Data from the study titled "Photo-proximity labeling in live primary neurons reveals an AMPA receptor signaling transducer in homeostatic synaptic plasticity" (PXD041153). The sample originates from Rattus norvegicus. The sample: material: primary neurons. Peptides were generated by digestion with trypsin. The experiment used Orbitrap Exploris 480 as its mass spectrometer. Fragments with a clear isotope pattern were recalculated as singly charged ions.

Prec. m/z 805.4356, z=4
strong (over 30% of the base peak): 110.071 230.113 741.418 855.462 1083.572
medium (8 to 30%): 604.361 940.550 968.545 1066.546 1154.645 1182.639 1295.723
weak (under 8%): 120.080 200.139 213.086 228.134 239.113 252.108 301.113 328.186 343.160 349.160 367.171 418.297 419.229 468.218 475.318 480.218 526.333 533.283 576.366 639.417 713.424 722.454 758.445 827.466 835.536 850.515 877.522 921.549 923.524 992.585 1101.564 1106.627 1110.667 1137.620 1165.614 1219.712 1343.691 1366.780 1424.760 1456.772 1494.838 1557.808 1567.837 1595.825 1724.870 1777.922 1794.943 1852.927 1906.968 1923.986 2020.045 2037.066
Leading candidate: unassigned